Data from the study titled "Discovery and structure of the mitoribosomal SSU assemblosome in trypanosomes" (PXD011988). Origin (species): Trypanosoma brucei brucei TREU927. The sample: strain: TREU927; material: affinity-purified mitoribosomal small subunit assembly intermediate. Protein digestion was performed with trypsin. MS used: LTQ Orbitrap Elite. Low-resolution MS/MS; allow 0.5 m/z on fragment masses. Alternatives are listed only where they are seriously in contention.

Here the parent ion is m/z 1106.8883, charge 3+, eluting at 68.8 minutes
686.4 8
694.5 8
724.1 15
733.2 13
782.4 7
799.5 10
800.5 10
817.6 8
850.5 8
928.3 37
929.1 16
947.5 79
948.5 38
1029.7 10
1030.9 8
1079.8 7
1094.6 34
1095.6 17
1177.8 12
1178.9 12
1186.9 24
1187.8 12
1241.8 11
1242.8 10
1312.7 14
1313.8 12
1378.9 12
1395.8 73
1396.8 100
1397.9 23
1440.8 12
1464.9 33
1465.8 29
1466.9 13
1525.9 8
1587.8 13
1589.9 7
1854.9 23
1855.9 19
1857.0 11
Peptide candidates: {"LGRDPPTQLTANTVPAVC(cam)DAFFPGVEFVGSR": "90%"}
PTMs: carbamidomethylation on C18 | Elemental formula: C148H228N40O45S | Theoretical neutral mass: 3317.6503 Da | Error: -2.2 ppm | Cleavages seen: 9 of 30 | From protein: REH2-associated factor 2 (H2F2, Q584U2) | Taxon: Trypanosoma brucei | Stretches of unproven order: L1-T10, A11-V14, P15-V17, C18-D19, G24-V25, E26-R31
Fragment matches:
686.4 8 unassigned
694.5 8 y6
724.1 15 unassigned
733.2 13 b14++
782.4 7 unassigned
799.5 10 unassigned
800.5 10 unassigned
817.6 8 unassigned
850.5 8 y8
928.3 37 y17++
929.1 16 unassigned
947.5 79 y9
948.5 38 y9 iso1
1029.7 10 unassigned
1030.9 8 unassigned
1079.8 7 b10
1094.6 34 y10
1095.6 17 y10 iso1
1177.8 12 b22-H2O++
1178.9 12 unassigned
1186.9 24 b22++
1187.8 12 unassigned
1241.8 11 y11
1242.8 10 y11 iso1
1312.7 14 y12
1313.8 12 y12 iso1
1378.9 12 unassigned
1395.8 73 unassigned
1396.8 100 unassigned
1397.9 23 unassigned
1440.8 12 unassigned
1464.9 33 b14
1465.8 29 b14 iso1
1466.9 13 unassigned
1525.9 8 unassigned
1587.8 13 y14
1589.9 7 unassigned
1854.9 23 y17
1855.9 19 y17 iso1
1857.0 11 unassigned